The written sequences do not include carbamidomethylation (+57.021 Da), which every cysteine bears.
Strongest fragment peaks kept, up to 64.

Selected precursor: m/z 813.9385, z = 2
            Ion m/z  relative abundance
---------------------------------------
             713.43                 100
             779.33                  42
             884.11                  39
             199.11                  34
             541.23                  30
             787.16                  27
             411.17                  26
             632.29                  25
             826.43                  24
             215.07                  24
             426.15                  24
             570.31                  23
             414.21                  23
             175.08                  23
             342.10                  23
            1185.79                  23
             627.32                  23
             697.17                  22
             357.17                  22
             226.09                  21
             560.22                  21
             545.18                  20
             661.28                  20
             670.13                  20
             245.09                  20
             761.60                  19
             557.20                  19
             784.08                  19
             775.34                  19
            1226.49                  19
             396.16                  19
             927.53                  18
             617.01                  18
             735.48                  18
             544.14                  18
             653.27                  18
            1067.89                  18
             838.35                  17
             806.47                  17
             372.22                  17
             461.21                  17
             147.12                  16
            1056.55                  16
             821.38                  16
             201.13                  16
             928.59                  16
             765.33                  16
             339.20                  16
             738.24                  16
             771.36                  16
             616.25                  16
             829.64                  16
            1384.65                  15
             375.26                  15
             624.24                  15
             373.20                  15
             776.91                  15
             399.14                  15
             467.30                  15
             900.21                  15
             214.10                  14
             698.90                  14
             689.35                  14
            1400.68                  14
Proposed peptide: IIDNDETLPQISIR
Certainty: weak
Alternative assignments: IIDNDETIPQISIR, very weak
Fragment matches (top candidate): 175.08 -> y1; 375.26 -> y3; 616.25 -> y5; 713.43 -> y6; 826.43 -> y7; 927.53 -> y8; 1056.55 -> y9; 1400.68 -> y12; 342.10 -> b3; 357.17 -> y3-H2O; 199.11 -> a2

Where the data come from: Organism: Trichodesmium erythraeum IMS101. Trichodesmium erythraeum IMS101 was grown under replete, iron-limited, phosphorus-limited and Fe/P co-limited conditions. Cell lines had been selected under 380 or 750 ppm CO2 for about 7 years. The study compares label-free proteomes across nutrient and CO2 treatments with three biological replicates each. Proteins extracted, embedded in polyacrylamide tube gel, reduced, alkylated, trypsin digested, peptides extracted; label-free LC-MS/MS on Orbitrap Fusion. Recorded for this sample: strain: IMS101. The proteins had been digested by trypsin. The mass spectrometer was Orbitrap Fusion. Expect fragment mass errors of up to 0.5 m/z.